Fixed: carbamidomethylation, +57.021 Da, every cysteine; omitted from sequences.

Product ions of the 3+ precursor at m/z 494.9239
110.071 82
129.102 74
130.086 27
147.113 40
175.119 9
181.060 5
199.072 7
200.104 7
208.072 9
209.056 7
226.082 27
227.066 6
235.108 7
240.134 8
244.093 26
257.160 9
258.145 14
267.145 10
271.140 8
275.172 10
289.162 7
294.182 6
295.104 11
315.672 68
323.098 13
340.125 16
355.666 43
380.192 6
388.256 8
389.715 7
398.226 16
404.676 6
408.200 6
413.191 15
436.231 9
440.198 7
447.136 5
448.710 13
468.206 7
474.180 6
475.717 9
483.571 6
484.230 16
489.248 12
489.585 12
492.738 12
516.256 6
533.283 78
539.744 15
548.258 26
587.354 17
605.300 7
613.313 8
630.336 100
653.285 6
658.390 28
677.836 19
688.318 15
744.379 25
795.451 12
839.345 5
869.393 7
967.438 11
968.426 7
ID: KDDDTLHAAQLQK
Certainty: 0.99
Modified residues: none
Chemical formula: C62H103N19O23
Precursor error: +1.7 ppm
Cleavages seen: 9 of 12
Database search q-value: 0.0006
Observed mass: 1481.750 Da
Order not fixed by the main ion series: T5-L6
Annotation: H immonium at 110.071; y1-H2O+ at 129.102; y1-NH3+ at 130.086; y1+ at 147.113; y2-H2O+ at 257.160; y2-NH3+ at 258.145; internal AAQ at 271.140; y2+ at 275.172; y5++ at 294.182; y3+ at 388.256; y7-NH3++ at 389.715; y7++ at 398.226; b7-NH3++ at 404.676; internal HAAQ at 408.200; b7++ at 413.191; b8-NH3++ at 440.198; internal DDDT at 447.136; b8++ at 448.710; b4+ at 474.180; b9-NH3++ at 475.717; b9++ at 484.230; precursor-NH3+++ at 489.248; precursor-NH3+++ M+1 at 489.585; b10-NH3++ at 539.744; b10++ at 548.258; y5+ at 587.354; y6+ at 658.390; y12++ at 677.836; b6+ at 688.318; y7+ at 795.451; b9+ at 967.438

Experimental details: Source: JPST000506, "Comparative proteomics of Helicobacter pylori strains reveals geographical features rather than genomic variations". The study profiles the whole proteomes of 7 Helicobacter pylori strains by LC-MS/MS. It searches the data against a non-redundant tryptic peptide database built from 52 sequenced H. pylori genomes, so that strains without a sequenced genome can also be analysed. Strains are clustered by proteome profile and compared with genome-based clustering, and phosphorylation sites are identified. The sample: organism: Helicobacter pylori. Cleaved with trypsin.